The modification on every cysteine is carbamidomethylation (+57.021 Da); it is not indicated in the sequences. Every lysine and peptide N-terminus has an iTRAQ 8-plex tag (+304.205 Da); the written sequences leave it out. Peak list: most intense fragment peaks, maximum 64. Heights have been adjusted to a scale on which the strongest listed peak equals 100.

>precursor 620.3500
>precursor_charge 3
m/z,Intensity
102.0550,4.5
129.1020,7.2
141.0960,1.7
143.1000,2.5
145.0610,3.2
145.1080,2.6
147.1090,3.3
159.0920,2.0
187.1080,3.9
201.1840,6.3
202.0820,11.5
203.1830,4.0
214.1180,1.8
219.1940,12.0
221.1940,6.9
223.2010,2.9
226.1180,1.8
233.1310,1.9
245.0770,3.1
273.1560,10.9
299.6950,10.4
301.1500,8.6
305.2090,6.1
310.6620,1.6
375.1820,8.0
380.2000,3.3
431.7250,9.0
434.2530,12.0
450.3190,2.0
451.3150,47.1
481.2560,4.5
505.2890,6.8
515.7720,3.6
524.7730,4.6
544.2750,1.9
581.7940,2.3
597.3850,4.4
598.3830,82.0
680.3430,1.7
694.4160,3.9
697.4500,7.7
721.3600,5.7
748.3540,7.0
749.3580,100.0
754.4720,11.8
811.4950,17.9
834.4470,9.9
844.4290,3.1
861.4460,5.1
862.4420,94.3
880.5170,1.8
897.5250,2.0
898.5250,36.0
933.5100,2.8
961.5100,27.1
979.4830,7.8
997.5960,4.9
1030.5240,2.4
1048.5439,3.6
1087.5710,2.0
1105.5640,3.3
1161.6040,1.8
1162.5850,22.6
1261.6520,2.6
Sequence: EADELVSGGVFK (confident)
PTMs: only the fixed ones
Calculated monoisotopic mass: 1858.0298 Da
Bond coverage: 10 of 11
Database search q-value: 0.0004
Taxon: Phaeodactylum tricornutum
Labelled peaks:
mz,ion
451.3150,y1
598.3830,y2
299.6950,y2++
697.4500,y3
754.4720,y4
811.4950,y5
898.5250,y6
997.5960,y7
434.2530,b1
505.2890,b2
749.3580,b4
862.4420,b5
961.5100,b6
1048.5439,b7
1105.5640,b8
1162.5850,b9
1261.6520,b10
880.5170,y6-H2O
844.4290,b5-H2O
1030.5240,b7-H2O
721.3600,a4
834.4470,a5
933.5100,a6
145.0610,internal-SG
187.1080,internal-VS
202.0820,internal-SGG
214.1180,internal-GGV
245.0770,internal-DE
301.1500,internal-VSGG
102.0550,imm(E)
305.2090,intact tag

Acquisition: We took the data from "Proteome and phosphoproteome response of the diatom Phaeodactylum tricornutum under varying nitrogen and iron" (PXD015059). Biological source: Phaeodactylum tricornutum. Conditions of this sample: material: cells. The protein sample was treated with trypsin for digestion. Spectra were acquired on LTQ Orbitrap Velos.